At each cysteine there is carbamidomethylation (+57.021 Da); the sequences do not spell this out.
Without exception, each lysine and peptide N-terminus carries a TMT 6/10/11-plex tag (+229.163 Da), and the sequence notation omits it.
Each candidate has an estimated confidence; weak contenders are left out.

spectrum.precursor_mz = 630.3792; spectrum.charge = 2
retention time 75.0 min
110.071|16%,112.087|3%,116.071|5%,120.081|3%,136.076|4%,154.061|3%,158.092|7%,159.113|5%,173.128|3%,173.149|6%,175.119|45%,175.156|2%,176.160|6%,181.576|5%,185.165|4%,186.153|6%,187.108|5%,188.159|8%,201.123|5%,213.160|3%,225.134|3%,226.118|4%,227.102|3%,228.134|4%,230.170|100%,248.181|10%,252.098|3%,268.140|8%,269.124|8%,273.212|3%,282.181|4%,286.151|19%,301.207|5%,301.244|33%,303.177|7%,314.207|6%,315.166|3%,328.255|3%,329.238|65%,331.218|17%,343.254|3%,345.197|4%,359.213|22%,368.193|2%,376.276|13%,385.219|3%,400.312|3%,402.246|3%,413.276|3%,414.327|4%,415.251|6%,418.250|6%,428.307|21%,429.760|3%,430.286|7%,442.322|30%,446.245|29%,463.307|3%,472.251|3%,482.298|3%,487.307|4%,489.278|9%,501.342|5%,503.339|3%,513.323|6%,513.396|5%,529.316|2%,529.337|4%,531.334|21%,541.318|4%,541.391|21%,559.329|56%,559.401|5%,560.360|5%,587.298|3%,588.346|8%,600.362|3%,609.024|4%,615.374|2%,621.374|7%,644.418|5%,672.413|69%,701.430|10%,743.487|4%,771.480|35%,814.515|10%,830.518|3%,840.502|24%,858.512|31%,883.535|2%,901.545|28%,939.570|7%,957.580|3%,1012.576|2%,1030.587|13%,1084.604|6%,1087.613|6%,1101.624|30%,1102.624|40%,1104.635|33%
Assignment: ESLLVSVQR (confidence 0.99)
Modified residues: only the fixed ones
Molecular formula: C52[13C]4H99N14[15N]O17
Precursor error: -0.7 ppm
Matched intensity: 55%
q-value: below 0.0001
Source protein: Nuclear distribution protein nudE-like 1 (Ndel1, Q9ERR1)
Position in protein: 161-169
Precursor neutral mass: 1258.744 Da
Order not fixed by the main ion series: none
Labelled peaks: 230.17 = whole tag, 672.41 = b4, 559.33 = b3, 175.12 = y1, 771.48 = b5, 858.51 = b6, 446.25 = b2, 901.55 = y8, 840.50 = b6-18, 359.21 = b1, 531.33 = a3, 286.15 = y2-17, 331.22 = a1, 701.43 = y6, 814.52 = y7, 489.28 = y4, 588.35 = y5, 621.37 = precursor-18^2, 303.18 = y2, 158.09 = y1-17, 939.57 = b7-18, 418.25 = a2, 314.21 = internal SLL, 159.11 = internal VS-28, 644.42 = a4, 187.11 = internal VS, 201.12 = internal SL, 541.32 = b3-18, 185.17 = internal LV-28, 228.13 = internal VQ, 743.49 = a5, 830.52 = a6, 402.25 = y3, 385.22 = y3-17, 957.58 = b7, 112.09 = immonium R-17, 413.28 = internal SLLV, 213.16 = internal LV, 472.25 = y4-17, 315.17 = internal SVQ, 173.13 = internal SL-28, 883.54 = y8-18

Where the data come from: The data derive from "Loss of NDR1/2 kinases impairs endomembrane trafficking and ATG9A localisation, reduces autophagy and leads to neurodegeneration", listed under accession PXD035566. Source species: Mus musculus. The sample: strain: C57BL/6J background; material: hippocampus; time: postnatal day 20; extract: total proteome (phospho-enrichment flow-through), high-pH reversed-phase fraction; tmt mix: 5 control and 5 Ndr1/2 double knockout hippocampi; fraction: high-pH fraction 4. Protease used: trypsin. Tandem mass spectra were obtained on Orbitrap Eclipse by means of HCD fragmentation.